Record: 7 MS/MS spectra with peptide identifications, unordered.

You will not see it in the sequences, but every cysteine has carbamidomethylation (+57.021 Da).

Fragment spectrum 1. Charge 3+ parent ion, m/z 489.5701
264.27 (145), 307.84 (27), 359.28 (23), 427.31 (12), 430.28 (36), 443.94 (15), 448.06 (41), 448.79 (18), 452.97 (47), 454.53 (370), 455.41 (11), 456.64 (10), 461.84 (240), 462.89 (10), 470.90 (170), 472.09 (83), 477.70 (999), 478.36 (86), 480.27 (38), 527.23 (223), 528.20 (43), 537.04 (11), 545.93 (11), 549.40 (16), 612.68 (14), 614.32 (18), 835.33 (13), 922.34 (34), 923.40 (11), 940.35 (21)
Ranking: {"EIQHSGSNSPASPR": "90%"}
Formula: C59H95N21O23; Error: -1.7 ppm; Intensity explained: 34%; From protein: LIM domain and actin-binding protein 1 (CGI_10012729, K1QT91); Neutral mass: 1465.688 Da
Peaks accounted for:
y5 2+: 264.27
y6 2+: 307.84
y3: 359.28
y4: 430.28
b9-H2O 2+: 461.84
b9 2+: 470.90
y5: 527.23
y5 isotope: 528.20
b9-H2O: 922.34
b9: 940.35

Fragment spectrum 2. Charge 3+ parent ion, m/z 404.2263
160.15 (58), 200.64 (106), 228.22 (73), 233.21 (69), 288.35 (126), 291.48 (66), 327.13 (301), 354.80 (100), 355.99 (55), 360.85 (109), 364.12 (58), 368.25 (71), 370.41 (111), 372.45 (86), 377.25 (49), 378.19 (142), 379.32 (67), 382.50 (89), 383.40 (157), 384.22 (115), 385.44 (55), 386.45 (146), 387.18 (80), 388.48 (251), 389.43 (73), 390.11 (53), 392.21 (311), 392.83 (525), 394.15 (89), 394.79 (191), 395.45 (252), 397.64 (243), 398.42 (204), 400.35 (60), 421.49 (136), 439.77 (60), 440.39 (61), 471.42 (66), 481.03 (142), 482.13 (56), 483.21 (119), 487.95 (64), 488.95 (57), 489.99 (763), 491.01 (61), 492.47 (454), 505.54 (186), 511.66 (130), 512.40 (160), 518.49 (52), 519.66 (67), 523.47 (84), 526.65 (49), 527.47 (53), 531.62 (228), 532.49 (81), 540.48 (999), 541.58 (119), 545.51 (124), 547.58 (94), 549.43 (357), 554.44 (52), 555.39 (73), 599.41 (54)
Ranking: {"MTHLEQVKPK": "95%"}
Formula: C53H91N15O15S; Error: +2.5 ppm; Intensity explained: 27%; Neutral mass: 1209.657 Da
Peaks accounted for:
b2: 233.21
y8 3+: 327.13
y3: 372.45
y7 2+: 421.49
y4: 471.42
b4: 483.21
y8 2+: 489.99
y9 2+: 540.48
y5: 599.41

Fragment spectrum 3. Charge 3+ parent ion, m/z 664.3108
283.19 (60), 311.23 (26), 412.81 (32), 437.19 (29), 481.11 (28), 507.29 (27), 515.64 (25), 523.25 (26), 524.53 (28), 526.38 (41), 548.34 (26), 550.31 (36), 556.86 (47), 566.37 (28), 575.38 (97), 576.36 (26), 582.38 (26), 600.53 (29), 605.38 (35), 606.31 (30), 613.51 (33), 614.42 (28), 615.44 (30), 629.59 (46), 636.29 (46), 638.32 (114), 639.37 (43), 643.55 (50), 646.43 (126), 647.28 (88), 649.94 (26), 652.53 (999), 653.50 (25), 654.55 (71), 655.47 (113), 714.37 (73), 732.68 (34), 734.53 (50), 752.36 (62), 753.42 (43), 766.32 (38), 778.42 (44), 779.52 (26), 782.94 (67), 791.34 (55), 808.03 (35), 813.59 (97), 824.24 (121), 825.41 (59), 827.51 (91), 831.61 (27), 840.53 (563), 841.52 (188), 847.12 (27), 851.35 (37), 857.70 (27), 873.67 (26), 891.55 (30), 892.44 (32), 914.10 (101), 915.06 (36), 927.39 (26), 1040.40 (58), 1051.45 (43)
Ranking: {"LYGQDTLTSSTWDNAYR": "90%"}
Formula: C87H127N23O31; Error: +1.9 ppm; Intensity explained: 14%; Neutral mass: 1989.911 Da
Peaks accounted for:
y4: 523.25
y9 2+: 550.31
b11-H2O 2+: 575.38
y5: 638.32
y5 isotope: 639.37
b7: 791.34
y6: 824.24
y6 isotope: 825.41
b15 2+: 827.51
b8: 892.44

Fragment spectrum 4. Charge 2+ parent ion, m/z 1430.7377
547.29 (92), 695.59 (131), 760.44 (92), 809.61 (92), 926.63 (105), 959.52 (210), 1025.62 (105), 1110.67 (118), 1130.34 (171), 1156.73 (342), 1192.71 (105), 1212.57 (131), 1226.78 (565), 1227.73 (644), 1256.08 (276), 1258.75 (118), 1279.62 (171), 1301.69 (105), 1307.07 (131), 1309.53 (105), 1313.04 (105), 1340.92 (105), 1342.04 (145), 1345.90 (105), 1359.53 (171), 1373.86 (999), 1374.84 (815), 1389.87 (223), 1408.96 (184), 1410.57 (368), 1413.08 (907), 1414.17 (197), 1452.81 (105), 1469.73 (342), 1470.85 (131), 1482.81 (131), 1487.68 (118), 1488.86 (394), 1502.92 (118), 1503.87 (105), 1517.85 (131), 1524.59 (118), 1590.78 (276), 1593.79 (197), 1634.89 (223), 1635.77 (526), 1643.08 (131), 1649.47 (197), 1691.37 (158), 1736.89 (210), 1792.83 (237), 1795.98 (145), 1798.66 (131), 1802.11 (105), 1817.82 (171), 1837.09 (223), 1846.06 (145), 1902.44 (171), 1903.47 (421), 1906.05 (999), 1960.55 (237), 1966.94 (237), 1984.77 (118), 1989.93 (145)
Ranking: {"DLLEQLLAEMTTEFPGLSQVVIEER": "90%"}
Formula: C126H206N30O43S; Error: +1.1 ppm; Intensity explained: 28%; Neutral mass: 2859.461 Da
Peaks accounted for:
b6-NH3: 695.59
y8: 959.52
b9: 1025.62
b10: 1156.73
y11: 1226.78
y12: 1373.86
y12 isotope: 1374.84
b13-H2O: 1469.73
b13-H2O isotope: 1470.85
b13: 1487.68
y13: 1502.92
y13 isotope: 1503.87
b14: 1634.89

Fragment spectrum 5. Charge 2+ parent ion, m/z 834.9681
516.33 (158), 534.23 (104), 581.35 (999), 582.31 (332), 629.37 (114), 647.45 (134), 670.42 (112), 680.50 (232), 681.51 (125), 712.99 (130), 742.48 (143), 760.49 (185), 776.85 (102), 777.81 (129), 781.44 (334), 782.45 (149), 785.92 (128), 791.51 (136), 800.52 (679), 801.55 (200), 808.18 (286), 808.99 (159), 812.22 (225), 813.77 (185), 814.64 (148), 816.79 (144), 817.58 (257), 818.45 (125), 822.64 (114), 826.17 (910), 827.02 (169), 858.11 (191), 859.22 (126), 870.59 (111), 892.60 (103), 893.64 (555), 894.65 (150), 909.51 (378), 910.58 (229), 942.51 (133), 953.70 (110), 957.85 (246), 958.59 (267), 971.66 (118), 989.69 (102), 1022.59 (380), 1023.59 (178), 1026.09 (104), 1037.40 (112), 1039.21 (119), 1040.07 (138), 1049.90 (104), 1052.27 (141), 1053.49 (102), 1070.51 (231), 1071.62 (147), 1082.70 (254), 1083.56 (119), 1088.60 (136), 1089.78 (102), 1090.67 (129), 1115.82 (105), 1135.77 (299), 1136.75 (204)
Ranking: {"ESGFILLQTVPSHIK": "90%"}
Formula: C77H125N19O22; Error: -1.8 ppm; Intensity explained: 43%; Neutral mass: 1667.922 Da
Peaks accounted for:
b5-H2O: 516.33
b5: 534.23
y5: 581.35
y5 isotope: 582.31
b6-H2O: 629.37
b6: 647.45
y6: 680.50
y6 isotope: 681.51
b7: 760.49
y7: 781.44
y7 isotope: 782.45
precursor-H2O 2+: 826.17
y8: 909.51
y8 isotope: 910.58
y9: 1022.59
y9 isotope: 1023.59
b10: 1088.60
b10 isotope: 1089.78
y10: 1135.77
y10 isotope: 1136.75

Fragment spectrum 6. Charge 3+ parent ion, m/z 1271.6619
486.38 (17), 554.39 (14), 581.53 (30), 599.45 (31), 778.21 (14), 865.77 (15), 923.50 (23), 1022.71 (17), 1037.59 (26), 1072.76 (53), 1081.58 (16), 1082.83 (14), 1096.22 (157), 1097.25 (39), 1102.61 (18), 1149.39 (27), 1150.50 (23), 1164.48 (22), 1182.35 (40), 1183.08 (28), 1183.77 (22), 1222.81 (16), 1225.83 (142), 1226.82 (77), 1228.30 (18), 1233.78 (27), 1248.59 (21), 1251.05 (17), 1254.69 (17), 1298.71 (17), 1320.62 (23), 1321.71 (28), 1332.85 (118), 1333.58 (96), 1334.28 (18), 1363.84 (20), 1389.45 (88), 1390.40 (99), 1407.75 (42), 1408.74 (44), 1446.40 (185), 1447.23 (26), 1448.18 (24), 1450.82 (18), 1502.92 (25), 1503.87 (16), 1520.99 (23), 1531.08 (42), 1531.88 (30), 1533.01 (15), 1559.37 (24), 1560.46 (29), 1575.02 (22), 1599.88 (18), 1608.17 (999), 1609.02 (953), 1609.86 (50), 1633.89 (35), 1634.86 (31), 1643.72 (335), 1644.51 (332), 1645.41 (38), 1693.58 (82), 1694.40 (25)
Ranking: {"LSDLVAPGGILIITSPYTWLEEFTDKETWLGGYK": "90%"}
Formula: C180H270N38O53; Error: +1.0 ppm; Intensity explained: 41%; Neutral mass: 3811.964 Da
Peaks accounted for:
b6: 599.45
b10: 923.50
y29 3+: 1096.22
y19 2+: 1182.35
y20 2+: 1225.83
y22 2+: 1332.85
b14: 1363.84
y23 2+: 1389.45
y26 2+: 1531.08
y27 2+: 1559.37
y28 2+: 1608.17
y29 2+: 1643.72

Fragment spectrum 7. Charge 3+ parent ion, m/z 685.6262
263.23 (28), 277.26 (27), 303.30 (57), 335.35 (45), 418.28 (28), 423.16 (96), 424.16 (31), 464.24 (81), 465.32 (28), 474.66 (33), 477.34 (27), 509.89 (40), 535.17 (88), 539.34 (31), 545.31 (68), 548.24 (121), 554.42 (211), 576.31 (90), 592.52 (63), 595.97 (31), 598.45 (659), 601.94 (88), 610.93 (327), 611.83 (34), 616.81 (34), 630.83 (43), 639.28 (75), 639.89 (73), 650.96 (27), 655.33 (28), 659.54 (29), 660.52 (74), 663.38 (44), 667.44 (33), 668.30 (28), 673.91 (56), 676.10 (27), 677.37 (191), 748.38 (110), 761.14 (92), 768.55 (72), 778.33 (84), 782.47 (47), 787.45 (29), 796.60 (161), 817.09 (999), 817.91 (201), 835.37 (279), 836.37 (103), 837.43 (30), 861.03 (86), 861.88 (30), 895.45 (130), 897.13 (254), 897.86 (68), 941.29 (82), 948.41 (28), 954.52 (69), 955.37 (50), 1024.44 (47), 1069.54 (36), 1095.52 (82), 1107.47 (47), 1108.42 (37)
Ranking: {"RFDCPSESGALGDQAECR": "99%"}
Formula: C81H127N27O32S2; Error: -0.7 ppm; Intensity explained: 31%; Neutral mass: 2053.857 Da
Peaks accounted for:
y2: 335.35
y3: 464.24
y3 isotope: 465.32
y4: 535.17
b10 2+: 554.42
b11-H2O 2+: 601.94
b11 2+: 610.93
b12 2+: 639.28
y5: 663.38
b14 2+: 761.14
y6: 778.33
b15 2+: 796.60
y7: 835.37
y7 isotope: 836.37
b16 2+: 861.03
b17 2+ or y17-H2O 2+: 941.29
y8: 948.41
b10: 1107.47
b10 isotope: 1108.42

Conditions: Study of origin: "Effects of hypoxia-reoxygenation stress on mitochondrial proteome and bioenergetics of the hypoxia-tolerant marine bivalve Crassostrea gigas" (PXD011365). The sample analysed here came from Magallana gigas. Protein cleavage by trypsin. Fragments were measured at unit resolution, so match them within 0.5 m/z.